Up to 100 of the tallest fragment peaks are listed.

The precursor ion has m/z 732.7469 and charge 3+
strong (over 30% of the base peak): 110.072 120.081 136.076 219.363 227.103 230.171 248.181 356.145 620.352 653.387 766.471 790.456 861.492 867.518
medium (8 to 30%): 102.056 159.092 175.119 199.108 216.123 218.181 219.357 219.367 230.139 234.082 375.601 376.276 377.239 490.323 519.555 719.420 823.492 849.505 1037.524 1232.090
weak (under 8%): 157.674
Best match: (+229.16)-FIYITPEELAAVANFIR
How sure: 0.99
Alternatives: nothing close
Modified residues: a TMT 6/10/11-plex tag on the N-terminus | Calculated monoisotopic mass: 2195.2193 Da | Explained intensity: 63% | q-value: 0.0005 | Protein match: DDRGK domain-containing protein 1 (DDRGK1, Q96HY6) | Neutral mass: 2195.219 Da | Order taken from the database: P6-L9, A13-I16
What each peak is:
m/z 230.171: tag ion
m/z 867.518: b5
m/z 120.081: Imm-F
m/z 766.471: b4
m/z 653.387: b3
m/z 790.456: y7
m/z 861.492: y8
m/z 356.145: internal-PEE
m/z 227.103: internal-PE
m/z 620.352: y5
m/z 136.076: Imm-Y
m/z 199.108: internal-TP
m/z 719.420: y6
m/z 849.505: b5-H2O
m/z 490.323: b2
m/z 377.239: b1
m/z 175.119: y1
m/z 102.056: Imm-E

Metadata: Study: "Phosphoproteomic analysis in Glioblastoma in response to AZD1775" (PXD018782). The sample derives from Homo sapiens. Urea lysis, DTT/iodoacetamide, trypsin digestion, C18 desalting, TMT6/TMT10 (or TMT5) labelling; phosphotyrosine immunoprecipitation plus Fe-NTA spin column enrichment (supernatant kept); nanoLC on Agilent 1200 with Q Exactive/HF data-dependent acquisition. For digestion, trypsin was used. Precursor fragmentation: HCD.